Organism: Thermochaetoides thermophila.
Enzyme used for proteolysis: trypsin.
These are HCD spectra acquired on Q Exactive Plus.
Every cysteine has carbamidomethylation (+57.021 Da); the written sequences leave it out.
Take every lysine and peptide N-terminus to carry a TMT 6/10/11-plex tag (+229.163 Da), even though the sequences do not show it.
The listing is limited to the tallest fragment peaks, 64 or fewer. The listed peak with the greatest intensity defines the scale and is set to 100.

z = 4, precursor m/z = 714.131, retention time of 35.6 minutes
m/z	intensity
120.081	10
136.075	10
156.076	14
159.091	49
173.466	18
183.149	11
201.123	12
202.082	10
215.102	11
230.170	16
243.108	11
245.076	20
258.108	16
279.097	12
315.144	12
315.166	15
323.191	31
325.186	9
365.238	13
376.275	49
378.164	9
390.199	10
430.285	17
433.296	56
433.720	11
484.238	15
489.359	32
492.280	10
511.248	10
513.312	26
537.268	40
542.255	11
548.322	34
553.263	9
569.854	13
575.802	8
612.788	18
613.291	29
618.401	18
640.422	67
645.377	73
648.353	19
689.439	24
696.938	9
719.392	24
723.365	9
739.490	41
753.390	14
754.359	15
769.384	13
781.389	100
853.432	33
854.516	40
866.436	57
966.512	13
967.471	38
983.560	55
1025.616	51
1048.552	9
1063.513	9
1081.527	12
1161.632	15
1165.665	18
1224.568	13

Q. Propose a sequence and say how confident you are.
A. LSPLVDELSLYDVVNTPGVAADLSH - near certain, 99%

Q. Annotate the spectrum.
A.
* 136.075 = imm. Y
* 156.076 = y1
* 230.170 = intact tag
* 243.108 = y2
* 258.108 = int. AAD
* 315.166 = int. VNT
* 325.186 = int. PGVA
* 378.164 = int. YDV
* 430.285 = b2
* 433.720 = y9^2+
* 511.248 = int. PGVAAD
* 542.255 = y5
* 613.291 = y6
* 640.422 = b4
* 739.490 = b5
* 769.384 = y8
* 854.516 = b6
* 866.436 = y9
* 983.560 = b7
* 1063.513 = y11-H2O
* 1081.527 = y11
* 1165.665 = b9-H2O

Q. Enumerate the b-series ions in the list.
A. b2, b4, b5, b6 and b7.

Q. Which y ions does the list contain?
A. y1, y2, y5, y6, y8, y9 and y11.